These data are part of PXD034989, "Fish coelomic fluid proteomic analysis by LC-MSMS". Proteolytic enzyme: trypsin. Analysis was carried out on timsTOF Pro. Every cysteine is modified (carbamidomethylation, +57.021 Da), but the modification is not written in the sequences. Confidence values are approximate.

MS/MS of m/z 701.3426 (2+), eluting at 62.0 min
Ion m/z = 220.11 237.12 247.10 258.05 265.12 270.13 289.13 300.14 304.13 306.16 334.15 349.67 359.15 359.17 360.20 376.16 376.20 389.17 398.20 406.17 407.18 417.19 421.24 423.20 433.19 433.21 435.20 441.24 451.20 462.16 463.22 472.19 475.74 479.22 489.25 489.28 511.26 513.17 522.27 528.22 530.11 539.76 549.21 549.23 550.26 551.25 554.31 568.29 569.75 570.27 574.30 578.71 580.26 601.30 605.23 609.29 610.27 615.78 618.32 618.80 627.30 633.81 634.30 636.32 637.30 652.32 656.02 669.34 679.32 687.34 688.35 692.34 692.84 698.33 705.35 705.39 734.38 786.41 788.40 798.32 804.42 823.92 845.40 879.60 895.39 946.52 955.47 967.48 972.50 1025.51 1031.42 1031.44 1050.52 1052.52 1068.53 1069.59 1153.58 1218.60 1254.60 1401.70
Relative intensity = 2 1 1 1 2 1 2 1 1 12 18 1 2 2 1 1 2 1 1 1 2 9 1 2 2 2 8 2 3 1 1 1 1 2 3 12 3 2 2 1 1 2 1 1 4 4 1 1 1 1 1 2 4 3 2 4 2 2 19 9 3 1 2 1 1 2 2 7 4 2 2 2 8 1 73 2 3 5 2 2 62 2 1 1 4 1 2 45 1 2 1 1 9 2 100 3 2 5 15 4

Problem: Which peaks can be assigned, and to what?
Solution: int TY-CO at 237.12, int TY at 265.12, a2 at 306.16, b2 at 334.15, y3-NH3 at 359.17, y3 at 376.20, b3-H2O at 417.19, int WTY-H2O at 433.19, b3 at 435.20, int WTY at 451.20, y8-NH3 2+ at 475.74, int YVSE at 479.22, y4 at 489.28, int WTYV at 550.26, b4-H2O at 580.26, y5 at 618.32, y10-H2O 2+ at 618.80, b5-H2O at 679.32, y6-H2O at 687.34, parent-H2O 2+ at 692.34, y6 at 705.35, y7-H2O at 786.41, y7 at 804.42, b7-H2O at 895.39, y8 at 967.48, y9-H2O at 1050.52, y9 at 1068.53, y10 at 1254.60

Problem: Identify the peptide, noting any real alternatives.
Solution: FWTYVSEINSR
Match probability: 0.99

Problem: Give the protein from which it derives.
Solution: Apolipoprotein Eb (A0A8C7SAQ2, Oncorhynchus mykiss), residues 51 to 61; the same sequence is also encoded elsewhere (other genes: 7).

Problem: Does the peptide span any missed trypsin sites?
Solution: None.

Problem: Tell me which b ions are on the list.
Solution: b2 and b3.

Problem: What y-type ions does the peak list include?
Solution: y3, y4, y5, y6, y7, y8, y9 and y10.